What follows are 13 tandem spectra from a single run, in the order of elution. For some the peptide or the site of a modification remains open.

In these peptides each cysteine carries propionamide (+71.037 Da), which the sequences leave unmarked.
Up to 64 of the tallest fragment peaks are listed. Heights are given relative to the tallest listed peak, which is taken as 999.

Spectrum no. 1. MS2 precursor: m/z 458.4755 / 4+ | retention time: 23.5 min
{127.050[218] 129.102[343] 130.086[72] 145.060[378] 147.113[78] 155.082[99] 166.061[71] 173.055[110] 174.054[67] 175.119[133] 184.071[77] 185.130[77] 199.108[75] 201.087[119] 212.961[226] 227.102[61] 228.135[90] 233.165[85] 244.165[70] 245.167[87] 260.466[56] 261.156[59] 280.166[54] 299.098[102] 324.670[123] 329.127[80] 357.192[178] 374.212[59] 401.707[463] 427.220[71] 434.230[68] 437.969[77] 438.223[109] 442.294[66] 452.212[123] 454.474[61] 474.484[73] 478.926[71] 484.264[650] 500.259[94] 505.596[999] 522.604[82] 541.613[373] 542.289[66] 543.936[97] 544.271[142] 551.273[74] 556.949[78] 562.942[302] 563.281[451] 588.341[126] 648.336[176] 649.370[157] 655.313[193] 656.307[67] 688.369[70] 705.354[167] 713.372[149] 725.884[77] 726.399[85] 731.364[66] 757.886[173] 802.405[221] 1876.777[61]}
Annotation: 127.05 -> b2-H2O, 129.10 -> y1-H2O, 130.09 -> y1-NH3, 145.06 -> b2, 147.11 -> y1, 155.08 -> int PG, 173.06 -> int GD, 184.07 -> b3-H2O, 299.10 -> b4-H2O, 324.67 -> y5(2+), 401.71 -> y7(2+), 452.21 -> y3, 500.26 -> y9-H2O(2+), 505.60 -> y13(3+), 543.94 -> y14(3+), 544.27 -> y14(3+) iso1, 551.27 -> y4, 562.94 -> y15(3+), 563.28 -> y15(3+) iso1, 648.34 -> y5, 705.35 -> y6, 713.37 -> int PM[Oxidation]RPSK, 757.89 -> y13(2+), 802.41 -> y7
Sequence: GSGDPM[Oxidation]RPSKPGPVSW[Dioxidation]K, probability 0.80
Measured neutral mass: 1829.873 Da

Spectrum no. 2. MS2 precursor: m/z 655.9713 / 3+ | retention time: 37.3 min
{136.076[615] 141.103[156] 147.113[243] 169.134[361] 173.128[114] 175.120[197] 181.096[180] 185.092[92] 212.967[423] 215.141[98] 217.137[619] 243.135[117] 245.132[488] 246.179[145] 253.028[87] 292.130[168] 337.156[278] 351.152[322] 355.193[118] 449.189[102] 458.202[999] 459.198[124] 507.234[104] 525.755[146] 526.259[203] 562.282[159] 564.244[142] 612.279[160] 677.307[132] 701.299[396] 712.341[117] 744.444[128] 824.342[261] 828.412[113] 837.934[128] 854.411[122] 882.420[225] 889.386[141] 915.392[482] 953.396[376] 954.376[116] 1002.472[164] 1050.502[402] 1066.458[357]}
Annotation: 136.08 -> imm. Y, 147.11 -> y1, 246.18 -> y2, 351.15 -> b5(2+), 449.19 -> b7-H2O(2+), 458.20 -> b7(2+), 525.76 -> y10(2+), 526.26 -> y10(2+) iso1, 564.24 -> b4, 612.28 -> b11-H2O(2+), 701.30 -> b5, 882.42 -> y8, 915.39 -> b7, 1050.50 -> y10, 1066.46 -> b9-NH3
Sequence: YREDHVDPASAYADEVK selected as M+1, probability 0.90
Calculated mass: 1963.8912 Da; Measured neutral mass: 1964.892 Da (M+1 peak); Residues the ladder does not order: Y1-D4, V6-D7, P8-A9, S10-E15

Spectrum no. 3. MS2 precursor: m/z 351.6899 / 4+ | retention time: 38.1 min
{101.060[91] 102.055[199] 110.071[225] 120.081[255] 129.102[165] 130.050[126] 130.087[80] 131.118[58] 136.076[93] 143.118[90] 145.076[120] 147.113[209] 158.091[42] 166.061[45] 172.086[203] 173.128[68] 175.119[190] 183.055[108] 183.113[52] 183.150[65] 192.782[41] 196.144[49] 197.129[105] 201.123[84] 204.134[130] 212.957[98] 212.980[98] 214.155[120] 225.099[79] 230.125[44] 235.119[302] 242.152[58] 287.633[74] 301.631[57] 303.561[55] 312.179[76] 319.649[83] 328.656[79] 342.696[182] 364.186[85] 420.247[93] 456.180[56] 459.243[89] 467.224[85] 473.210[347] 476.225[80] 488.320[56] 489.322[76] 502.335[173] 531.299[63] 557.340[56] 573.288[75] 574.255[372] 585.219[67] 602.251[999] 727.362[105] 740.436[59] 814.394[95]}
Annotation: 110.07 -> imm. H, 120.08 -> imm. F, 158.09 -> y1-NH3, 175.12 -> y1, 214.16 -> a2, 230.13 -> y3(2+), 242.15 -> b2, 312.18 -> y2, 364.19 -> y6(2+), 459.24 -> y3, 467.22 -> y8-H2O(2+), 476.23 -> y8(2+), 573.29 -> y4, 727.36 -> y6, 814.39 -> y7
Sequence: LQIPHSPGNFHR selected as M+1, probability 0.99
Calculated mass: 1401.7266 Da; Measured neutral mass: 1402.730 Da (M+1 peak); Residues the ladder does not order: L1-Q2, I3-P4, P7-G8

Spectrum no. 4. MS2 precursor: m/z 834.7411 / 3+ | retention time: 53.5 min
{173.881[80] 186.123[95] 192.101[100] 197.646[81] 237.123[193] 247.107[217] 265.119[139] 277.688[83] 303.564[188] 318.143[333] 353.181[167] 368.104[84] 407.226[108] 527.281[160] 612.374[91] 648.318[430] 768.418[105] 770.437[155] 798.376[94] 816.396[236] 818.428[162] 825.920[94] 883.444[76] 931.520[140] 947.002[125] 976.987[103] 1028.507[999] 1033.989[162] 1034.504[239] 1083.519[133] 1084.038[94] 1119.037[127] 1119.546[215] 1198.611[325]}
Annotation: 237.12 -> a2, 247.11 -> b2-H2O, 265.12 -> b2, 318.14 -> b3-H2O, 648.32 -> y6, 768.42 -> y14(2+), 818.43 -> y8, 825.92 -> y15(2+), 883.44 -> y16(2+), 931.52 -> y9, 1033.99 -> y19(2+), 1083.52 -> y20(2+), 1119.04 -> y21(2+), 1119.55 -> y21(2+) iso1
Sequence: YTAVDGEDDKPHEILGIPSDTTK selected as M+1, probability 0.90
Calculated mass: 2500.1969 Da; Measured neutral mass: 2501.201 Da (M+1 peak); Residues the ladder does not order: Y1-T2, D5-E7, K10-I14, G16-I17, P18-K23

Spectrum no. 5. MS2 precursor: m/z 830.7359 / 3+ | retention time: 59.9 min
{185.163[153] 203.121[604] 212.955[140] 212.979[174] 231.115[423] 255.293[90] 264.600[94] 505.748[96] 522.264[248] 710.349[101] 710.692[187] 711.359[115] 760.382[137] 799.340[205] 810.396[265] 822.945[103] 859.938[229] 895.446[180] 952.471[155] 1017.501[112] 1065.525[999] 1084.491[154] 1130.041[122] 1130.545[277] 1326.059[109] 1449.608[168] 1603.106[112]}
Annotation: 203.12 -> a2, 231.12 -> b2, 522.26 -> y4, 710.35 -> y12(2+), 810.40 -> y14(2+), 859.94 -> y15(2+), 895.45 -> y16(2+), 952.47 -> y17(2+), 1065.53 -> y19(2+), 1130.04 -> y20(2+), 1130.55 -> y20(2+) iso1
Sequence: MVEPENAVTVTALRPEDDYSPR selected as M+1, probability 0.90
Calculated mass: 2488.1904 Da; Measured neutral mass: 2489.186 Da (M+1 peak); Residues the ladder does not order: M1-V2, P4-E5, T9-V10, T11-D18, Y19-R22

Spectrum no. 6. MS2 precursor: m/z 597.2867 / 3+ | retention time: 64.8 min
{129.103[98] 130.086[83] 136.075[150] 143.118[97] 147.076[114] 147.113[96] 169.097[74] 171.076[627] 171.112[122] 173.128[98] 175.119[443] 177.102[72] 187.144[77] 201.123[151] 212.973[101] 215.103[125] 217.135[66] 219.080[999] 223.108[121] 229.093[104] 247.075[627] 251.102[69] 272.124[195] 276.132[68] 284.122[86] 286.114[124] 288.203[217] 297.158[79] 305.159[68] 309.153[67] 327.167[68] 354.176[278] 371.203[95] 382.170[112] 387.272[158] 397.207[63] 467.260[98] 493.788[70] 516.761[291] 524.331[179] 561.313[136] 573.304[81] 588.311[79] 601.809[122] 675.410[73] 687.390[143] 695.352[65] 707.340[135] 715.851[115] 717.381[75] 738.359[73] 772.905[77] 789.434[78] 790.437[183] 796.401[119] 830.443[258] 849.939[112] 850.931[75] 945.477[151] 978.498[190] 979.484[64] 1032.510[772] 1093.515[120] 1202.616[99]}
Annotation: 136.08 -> imm. Y, 143.12 -> int LG-CO, 171.11 -> int LG, 173.13 -> int IS-CO, 175.12 -> y1, 201.12 -> int IS, 219.08 -> a2, 229.09 -> int GGN, 247.08 -> b2, 286.11 -> int GGNG, 288.20 -> y2, 387.27 -> y3, 516.76 -> y8(2+), 524.33 -> y4, 573.30 -> y9(2+), 601.81 -> y10(2+), 687.39 -> y5, 707.34 -> y13-NH3(2+), 715.85 -> y13(2+), 830.44 -> y6, 945.48 -> y7, 1032.51 -> y8, 1202.62 -> y10
Sequence: DMLGGNGISDE[Methyl]YHVIR, probability 0.90
Calculated mass: 1788.8465 Da; Mass error: -4.6 ppm; Measured neutral mass: 1788.838 Da; Residues the ladder does not order: D1-M2, G4-N6

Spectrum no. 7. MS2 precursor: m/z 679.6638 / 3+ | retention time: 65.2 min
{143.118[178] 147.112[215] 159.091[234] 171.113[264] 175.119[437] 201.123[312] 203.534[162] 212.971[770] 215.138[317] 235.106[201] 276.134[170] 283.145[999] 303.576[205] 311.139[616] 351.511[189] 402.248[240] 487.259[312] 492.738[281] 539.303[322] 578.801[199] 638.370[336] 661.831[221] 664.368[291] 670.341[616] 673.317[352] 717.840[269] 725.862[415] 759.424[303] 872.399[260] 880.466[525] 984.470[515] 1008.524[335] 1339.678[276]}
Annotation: 159.09 -> imm. W, 175.12 -> y1, 235.11 -> int SF, 276.13 -> int FQ, 283.15 -> a2, 311.14 -> b2, 402.25 -> y3, 539.30 -> y4, 638.37 -> y5, 661.83 -> y11-NH3(2+), 670.34 -> y11(2+), 673.32 -> precursor-H2O(3+), 725.86 -> y12-H2O(2+), 880.47 -> y7, 1008.52 -> y8, 1339.68 -> y11
Sequence: YFAWEPSFQNQVHNLR selected as M+1, probability 0.99
Calculated mass: 2034.9700 Da; Measured neutral mass: 2035.970 Da (M+1 peak); Residues the ladder does not order: Y1-F2, A3-E5, P6-F8, N10-Q11, N14-L15

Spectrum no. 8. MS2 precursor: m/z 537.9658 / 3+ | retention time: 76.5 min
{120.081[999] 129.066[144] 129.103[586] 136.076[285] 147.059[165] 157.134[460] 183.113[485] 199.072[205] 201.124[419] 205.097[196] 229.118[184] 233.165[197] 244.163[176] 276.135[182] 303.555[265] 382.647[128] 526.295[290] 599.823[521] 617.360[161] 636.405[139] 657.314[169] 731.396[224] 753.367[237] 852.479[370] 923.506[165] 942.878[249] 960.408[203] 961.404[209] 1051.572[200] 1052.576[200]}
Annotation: 120.08 -> imm. F, 129.10 -> y1-H2O, 201.12 -> a2, 229.12 -> b2, 276.14 -> int FGA, 526.30 -> y10(2+), 599.82 -> y11(2+), 636.41 -> y5, 852.48 -> y7, 923.51 -> y8, 1051.57 -> y10, 1052.58 -> y10 iso1
Sequence: EVAIFGAASELFTKK selected as M+1, probability 0.90
Calculated mass: 1609.8716 Da; Measured neutral mass: 1610.876 Da (M+1 peak); Residues the ladder does not order: E1-V2, A3-I4, G6-A7, S9-E10, L11-K15

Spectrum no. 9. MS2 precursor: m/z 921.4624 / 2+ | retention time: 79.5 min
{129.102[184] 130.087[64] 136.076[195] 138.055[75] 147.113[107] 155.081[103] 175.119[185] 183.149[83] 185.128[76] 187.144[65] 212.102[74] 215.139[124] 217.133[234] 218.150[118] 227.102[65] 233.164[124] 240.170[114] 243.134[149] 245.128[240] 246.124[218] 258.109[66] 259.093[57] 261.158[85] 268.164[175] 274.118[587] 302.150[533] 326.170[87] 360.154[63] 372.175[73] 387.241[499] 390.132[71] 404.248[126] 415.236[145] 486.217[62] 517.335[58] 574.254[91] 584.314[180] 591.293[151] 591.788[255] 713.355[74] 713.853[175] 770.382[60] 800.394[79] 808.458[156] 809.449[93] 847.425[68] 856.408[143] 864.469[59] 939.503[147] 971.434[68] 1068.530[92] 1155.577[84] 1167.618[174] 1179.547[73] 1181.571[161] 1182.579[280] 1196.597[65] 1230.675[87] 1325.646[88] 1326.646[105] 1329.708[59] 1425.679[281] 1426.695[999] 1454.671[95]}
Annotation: 175.12 -> y1, 217.13 -> a2, 245.13 -> b2, 258.11 -> int DAA, 268.16 -> int PGI, 302.15 -> b3, 326.17 -> int PLD, 387.24 -> a4, 415.24 -> b4, 591.29 -> y10(2+), 713.36 -> y12(2+), 713.85 -> y12(2+) iso1, 856.41 -> y7, 971.43 -> y8, 1181.57 -> y10, 1182.58 -> y10 iso1, 1425.68 -> y12, 1426.70 -> y12 iso1
Sequence: FPGIPFPLDAAVECHR selected as M+2, probability 0.99
Calculated mass: 1838.9138 Da; Measured neutral mass: 1840.910 Da (M+2 peak); Residues the ladder does not order: F1-P2, P5-F6, P7-L8, A10-H15

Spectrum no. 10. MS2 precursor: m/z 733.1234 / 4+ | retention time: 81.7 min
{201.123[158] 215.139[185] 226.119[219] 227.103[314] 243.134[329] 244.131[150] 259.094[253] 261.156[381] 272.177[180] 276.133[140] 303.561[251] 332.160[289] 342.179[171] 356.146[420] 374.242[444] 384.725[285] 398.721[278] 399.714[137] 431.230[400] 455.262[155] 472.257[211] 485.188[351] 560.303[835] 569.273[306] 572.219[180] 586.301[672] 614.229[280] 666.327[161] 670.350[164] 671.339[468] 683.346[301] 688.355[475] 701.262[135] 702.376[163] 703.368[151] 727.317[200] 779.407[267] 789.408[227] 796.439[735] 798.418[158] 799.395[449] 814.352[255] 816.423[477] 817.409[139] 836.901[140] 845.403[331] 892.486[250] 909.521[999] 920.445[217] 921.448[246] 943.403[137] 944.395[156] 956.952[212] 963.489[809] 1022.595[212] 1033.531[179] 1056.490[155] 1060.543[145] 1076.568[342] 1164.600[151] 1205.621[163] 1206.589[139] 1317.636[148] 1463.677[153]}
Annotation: 215.14 -> int LE-CO, 226.12 -> b3, 227.10 -> int PE, 243.13 -> int LE, 244.13 -> y2-NH3, 259.09 -> int EE, 261.16 -> y2, 276.13 -> int FQ, 356.15 -> int PEE, 374.24 -> y3, 399.71 -> y7-H2O(2+), 472.26 -> b5, 485.19 -> int PEEE, 560.30 -> y5, 569.27 -> b6-NH3, 586.30 -> b6, 614.23 -> int PEEEE, 666.33 -> b7-NH3, 670.35 -> y6-H2O, 671.34 -> y6-NH3, 683.35 -> b7, 688.36 -> y6, 727.32 -> int PEEEEL, 779.41 -> b8-NH3, 796.44 -> b8, 798.42 -> y7-H2O, 799.40 -> y7-NH3, 816.42 -> y7, 836.90 -> y14-NH3(2+), 845.40 -> y14(2+), 892.49 -> b9-NH3, 909.52 -> b9, 963.49 -> y8, 1022.60 -> b10, 1076.57 -> y9, 1205.62 -> y10, 1317.64 -> y11-NH3
Sequence: GPAFVNPLILESPEEEELFQQGELNK selected as M+2, probability 0.99
Calculated mass: 2926.4600 Da; Measured neutral mass: 2928.464 Da (M+2 peak); Residues the ladder does not order: G1-A3, F4-V5, E11-S12, P13-E16, G22-E23, N25-K26

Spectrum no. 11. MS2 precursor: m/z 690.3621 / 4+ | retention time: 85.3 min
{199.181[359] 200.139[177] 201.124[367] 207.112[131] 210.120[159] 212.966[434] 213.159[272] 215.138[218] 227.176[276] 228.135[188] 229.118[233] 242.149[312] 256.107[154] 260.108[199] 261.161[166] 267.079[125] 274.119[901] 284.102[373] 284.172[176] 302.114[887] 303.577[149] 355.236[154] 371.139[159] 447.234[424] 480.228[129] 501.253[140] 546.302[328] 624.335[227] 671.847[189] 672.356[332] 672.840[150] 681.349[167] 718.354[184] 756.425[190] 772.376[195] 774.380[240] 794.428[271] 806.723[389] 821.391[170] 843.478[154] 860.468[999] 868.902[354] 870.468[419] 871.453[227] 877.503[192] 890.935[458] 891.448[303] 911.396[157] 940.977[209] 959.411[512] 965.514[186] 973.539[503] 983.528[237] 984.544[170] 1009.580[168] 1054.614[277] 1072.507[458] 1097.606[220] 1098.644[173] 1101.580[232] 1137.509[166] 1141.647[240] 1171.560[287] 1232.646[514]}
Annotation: 274.12 -> a2, 284.10 -> b2-H2O, 284.17 -> y2, 302.11 -> b2, 355.24 -> int LLQ, 447.23 -> y3, 501.25 -> int LQMQ, 546.30 -> y4, 671.85 -> y11-H2O(2+), 843.48 -> y14(2+), 860.47 -> y7, 940.98 -> b16-NH3(2+), 959.41 -> b8, 973.54 -> y8, 1072.51 -> b9, 1171.56 -> b10, 1232.65 -> y10
Sequence: DWLADDKDIVLLQMQISNLVYHK selected as M+1, probability 0.80; or DWLADDKDIVLLQ[Deamidated]MQISNLVYHK, probability 0.10
The extra dalton could be deamidation or an isotope peak.
Measured neutral mass: 2757.419 Da (M+1 peak)

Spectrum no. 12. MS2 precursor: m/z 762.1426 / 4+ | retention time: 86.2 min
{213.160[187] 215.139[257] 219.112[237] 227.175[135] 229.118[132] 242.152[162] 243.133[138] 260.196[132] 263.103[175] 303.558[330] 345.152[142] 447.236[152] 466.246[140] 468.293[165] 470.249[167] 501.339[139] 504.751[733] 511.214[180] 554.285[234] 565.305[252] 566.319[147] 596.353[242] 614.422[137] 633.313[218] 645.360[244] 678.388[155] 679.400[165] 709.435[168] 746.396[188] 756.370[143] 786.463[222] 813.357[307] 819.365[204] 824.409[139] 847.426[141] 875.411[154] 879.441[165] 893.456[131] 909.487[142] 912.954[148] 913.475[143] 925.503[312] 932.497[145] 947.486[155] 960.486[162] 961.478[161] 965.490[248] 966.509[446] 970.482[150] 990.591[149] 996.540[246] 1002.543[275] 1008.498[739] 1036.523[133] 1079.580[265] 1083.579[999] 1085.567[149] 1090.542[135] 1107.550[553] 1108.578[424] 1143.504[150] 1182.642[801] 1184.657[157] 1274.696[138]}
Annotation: 213.16 -> int VL, 215.14 -> int EI-CO, 229.12 -> int LD, 242.15 -> int IQ, 243.13 -> int EI, 260.20 -> y2, 263.10 -> int FD, 447.24 -> b7(2+), 468.29 -> y4, 470.25 -> b4, 504.75 -> b8(2+), 554.29 -> b9(2+), 596.35 -> y5, 633.31 -> b5, 709.44 -> y6, 746.40 -> b6, 875.41 -> b15(2+), 893.46 -> b7, 912.95 -> y17(2+), 925.50 -> y8, 960.49 -> y18-H2O(2+), 996.54 -> y9, 1008.50 -> b8, 1083.58 -> y10, 1090.54 -> b9-NH3, 1107.55 -> b9, 1182.64 -> y11
Sequence: KGHFYIFDVLDQDGNIVSASEIQAHLK selected as M+1, probability 0.99
Calculated mass: 3043.5403 Da; Measured neutral mass: 3044.541 Da (M+1 peak); Residues the ladder does not order: K1-F4, D11-N15, S20-E21, A24-H25, L26-K27

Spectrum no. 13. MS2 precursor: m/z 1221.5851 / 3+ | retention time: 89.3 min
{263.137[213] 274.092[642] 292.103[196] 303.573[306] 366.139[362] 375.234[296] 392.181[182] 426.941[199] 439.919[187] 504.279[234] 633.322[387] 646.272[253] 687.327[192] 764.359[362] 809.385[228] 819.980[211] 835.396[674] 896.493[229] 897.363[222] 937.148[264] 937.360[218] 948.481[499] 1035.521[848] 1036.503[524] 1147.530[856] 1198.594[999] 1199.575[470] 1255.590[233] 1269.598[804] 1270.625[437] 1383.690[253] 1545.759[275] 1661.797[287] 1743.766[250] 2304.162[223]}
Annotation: 375.23 -> y3, 392.18 -> int LDY, 504.28 -> y4, 633.32 -> y5, 764.36 -> y6, 835.40 -> y7, 948.48 -> y8, 1035.52 -> y9, 1147.53 -> b11, 1545.76 -> y13
Sequence: MGELGLMAMNVPEELSGAGLDYLAYSIAMEEISR selected as M+2, probability 0.90
Calculated mass: 3659.7231 Da; Measured neutral mass: 3661.733 Da (M+2 peak); Residues the ladder does not order: M1-V11, P12-D21, Y22-Y25, I32-R34

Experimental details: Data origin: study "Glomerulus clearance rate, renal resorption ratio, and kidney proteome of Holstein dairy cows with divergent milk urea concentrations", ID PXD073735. Sample species: Bos taurus. The digest was prepared with trypsin. Instrument used: Q Exactive HF.